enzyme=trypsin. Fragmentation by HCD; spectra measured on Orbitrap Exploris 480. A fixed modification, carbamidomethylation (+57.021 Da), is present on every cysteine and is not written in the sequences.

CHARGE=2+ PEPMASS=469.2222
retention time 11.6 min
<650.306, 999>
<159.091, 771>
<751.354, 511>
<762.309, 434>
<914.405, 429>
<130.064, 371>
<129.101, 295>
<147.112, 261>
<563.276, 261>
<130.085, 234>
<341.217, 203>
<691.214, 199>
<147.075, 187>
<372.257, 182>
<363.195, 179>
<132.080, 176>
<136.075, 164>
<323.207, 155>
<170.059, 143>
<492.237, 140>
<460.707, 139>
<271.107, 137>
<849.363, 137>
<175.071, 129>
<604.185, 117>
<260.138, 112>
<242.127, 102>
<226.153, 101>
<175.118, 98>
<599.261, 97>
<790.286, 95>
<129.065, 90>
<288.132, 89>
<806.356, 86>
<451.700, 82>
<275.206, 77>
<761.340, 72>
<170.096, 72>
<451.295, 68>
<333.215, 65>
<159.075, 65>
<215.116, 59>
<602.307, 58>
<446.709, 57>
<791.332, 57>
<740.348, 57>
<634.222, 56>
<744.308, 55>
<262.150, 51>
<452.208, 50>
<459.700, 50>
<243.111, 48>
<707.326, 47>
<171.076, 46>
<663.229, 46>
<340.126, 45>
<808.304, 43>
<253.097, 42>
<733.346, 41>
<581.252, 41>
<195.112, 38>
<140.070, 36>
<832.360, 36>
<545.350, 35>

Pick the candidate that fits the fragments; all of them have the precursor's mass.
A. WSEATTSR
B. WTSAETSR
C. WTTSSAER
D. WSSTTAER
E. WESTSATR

Option B: WTSAETSR.

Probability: 99%
Peaks accounted for:
y1+	175.118
y2+	262.150
y3+	363.195
y4+	492.237
y5+	563.276
y6+	650.306
y7+	751.354
b2+	288.132
y7-H2O+	733.346
a2+	260.138
parent-NH3++	460.707
imm. W	159.091